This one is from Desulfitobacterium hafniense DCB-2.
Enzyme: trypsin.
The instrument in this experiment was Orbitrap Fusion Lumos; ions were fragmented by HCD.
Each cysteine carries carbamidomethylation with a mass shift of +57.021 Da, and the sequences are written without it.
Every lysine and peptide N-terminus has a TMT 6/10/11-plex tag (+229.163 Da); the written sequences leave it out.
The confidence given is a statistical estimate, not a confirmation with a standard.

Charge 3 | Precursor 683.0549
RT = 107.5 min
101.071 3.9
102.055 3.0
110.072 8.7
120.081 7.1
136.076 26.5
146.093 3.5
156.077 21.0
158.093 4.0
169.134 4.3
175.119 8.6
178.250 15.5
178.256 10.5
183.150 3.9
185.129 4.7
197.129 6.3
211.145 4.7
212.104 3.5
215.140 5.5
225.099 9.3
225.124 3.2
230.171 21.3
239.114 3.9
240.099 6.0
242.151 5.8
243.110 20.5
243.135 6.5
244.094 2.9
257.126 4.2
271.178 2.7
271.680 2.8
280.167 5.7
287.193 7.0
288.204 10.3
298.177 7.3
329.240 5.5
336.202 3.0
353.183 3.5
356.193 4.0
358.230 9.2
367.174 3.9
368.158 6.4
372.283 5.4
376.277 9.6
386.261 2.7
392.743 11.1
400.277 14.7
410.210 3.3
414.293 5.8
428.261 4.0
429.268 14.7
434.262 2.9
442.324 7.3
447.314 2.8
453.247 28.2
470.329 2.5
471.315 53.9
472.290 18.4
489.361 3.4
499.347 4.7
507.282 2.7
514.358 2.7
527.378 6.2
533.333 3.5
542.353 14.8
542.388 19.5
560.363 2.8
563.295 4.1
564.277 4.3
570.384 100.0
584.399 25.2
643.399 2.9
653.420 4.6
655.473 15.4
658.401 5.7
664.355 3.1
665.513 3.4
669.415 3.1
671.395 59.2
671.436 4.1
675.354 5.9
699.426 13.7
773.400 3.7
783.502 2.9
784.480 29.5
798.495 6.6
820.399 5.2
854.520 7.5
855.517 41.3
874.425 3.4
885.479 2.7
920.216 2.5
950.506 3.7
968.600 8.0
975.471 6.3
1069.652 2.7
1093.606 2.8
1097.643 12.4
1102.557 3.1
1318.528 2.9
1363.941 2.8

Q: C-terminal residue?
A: That is histidine (H).

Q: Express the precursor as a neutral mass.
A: 2046.143 Da, where the mass equals 3 times (m/z − 1.00728).

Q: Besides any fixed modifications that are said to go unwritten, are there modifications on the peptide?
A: Nope.

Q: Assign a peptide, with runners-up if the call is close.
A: QAIELALEIQQQPLSH 99%

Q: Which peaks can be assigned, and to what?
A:
m/z 101.071: imm(Q)
m/z 102.055: imm(E)
m/z 110.072: imm(H)
m/z 156.077: y1
m/z 225.099: y2-H2O
m/z 230.171: tag ion
m/z 243.110: y2
m/z 280.167: int PLS-H2O
m/z 298.177: int PLS
m/z 356.193: y3
m/z 358.230: b1
m/z 410.210: y7-H2O 2+
m/z 429.268: b2
m/z 453.247: y4
m/z 514.358: a3
m/z 542.353: b3
m/z 563.295: y5-H2O
m/z 564.277: y5-NH3
m/z 643.399: a4
m/z 671.395: b4
m/z 784.480: b5
m/z 820.399: y7-NH3
m/z 855.517: b6
m/z 950.506: y8
m/z 968.600: b7
m/z 1069.652: a8
m/z 1097.643: b8

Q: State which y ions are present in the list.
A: y1, y2, y3, y4 and y8.

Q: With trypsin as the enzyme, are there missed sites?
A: Missed sites: 0.

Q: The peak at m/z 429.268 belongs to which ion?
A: m/z 429.268 represents b2, namely the first 2 residues (QA), charge 1+.